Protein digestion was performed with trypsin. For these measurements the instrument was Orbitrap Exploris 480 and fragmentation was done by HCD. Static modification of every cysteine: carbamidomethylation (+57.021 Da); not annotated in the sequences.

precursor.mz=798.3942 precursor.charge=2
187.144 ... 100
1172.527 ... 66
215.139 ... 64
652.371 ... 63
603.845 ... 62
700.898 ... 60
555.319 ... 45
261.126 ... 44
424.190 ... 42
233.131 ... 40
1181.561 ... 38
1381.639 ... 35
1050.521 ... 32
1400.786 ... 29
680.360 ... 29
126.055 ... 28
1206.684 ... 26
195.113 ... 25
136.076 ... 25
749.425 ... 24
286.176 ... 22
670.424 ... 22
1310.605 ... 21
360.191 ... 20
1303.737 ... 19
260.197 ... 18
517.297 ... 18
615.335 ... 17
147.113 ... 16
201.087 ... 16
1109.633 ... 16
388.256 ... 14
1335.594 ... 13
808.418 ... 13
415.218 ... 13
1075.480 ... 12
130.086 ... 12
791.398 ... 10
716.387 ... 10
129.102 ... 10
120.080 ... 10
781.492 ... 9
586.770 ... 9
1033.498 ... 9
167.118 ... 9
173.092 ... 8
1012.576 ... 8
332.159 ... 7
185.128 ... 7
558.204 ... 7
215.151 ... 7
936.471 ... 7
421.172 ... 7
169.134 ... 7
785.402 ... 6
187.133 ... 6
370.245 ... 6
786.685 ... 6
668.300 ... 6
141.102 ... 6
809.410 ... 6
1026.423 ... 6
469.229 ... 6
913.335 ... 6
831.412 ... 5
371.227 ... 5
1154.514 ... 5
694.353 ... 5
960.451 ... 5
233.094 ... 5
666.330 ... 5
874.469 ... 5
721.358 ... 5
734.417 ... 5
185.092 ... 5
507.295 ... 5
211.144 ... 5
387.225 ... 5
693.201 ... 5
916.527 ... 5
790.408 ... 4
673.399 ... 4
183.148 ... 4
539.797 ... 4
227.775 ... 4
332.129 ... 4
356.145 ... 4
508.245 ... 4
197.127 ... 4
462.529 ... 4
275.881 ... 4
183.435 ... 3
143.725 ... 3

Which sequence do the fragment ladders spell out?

The precursor at m/z 798.3942 with charge 2+ has a neutral mass of 1594.774 Da.

Start at 19.018 (water plus a proton) and follow the y series from the C-terminus:
y1 147.113: +128.095 = K
y2 260.197: +113.084 = L/I
y3 388.256: +128.059 = Q
y4 517.297: +129.041 = E
y5 680.360: +163.063 = Y
y6 808.418: +128.058 = Q
y7 936.471: +128.053 = Q
y8 1050.521: +114.050 = N
y9 1181.561: +131.040 = M
y10 1310.605: +129.044 = E
y11 1381.639: +71.034 = A
Difference between MH+ and the last y ion: 214.14 = a gap, perhaps L/I + T

b-ion series, N-terminus onward, starting at 1.007 (a proton):
b2 215.139: +214.132 = a gap, perhaps L/I + T
b3 286.176: +71.037 = A
b4 415.218: +129.042 = E

What the steps support is {214.132}AEMNQQYEQLK; they leave the rest open. L is written for L/I.

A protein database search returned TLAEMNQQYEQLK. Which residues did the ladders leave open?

TL accounts for the 214.132 gap (calc. 214.132).
Calculated mass 1594.766 Da; observed 1594.774 Da.

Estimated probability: 0.99
Annotation: {"a2": 187.14, "b2": 215.14, "y9": 1181.56, "y11": 1381.64, "y8": 1050.52, "y5": 680.36, "immonium Y": 136.08, "b3": 286.18, "y10": 1310.61, "y2": 260.20, "y4": 517.30, "y1": 147.11, "y3": 388.26, "y6": 808.42, "b4": 415.22, "y1-NH3": 130.09, "y6-NH3": 791.40, "y1-H2O": 129.10, "y8-NH3": 1033.50, "y7": 936.47, "internal-QYE": 421.17, "y3-H2O": 370.25, "y3-NH3": 371.23, "a4": 387.23, "y6-H2O": 790.41, "internal-AEM": 332.13, "b2-H2O": 197.13}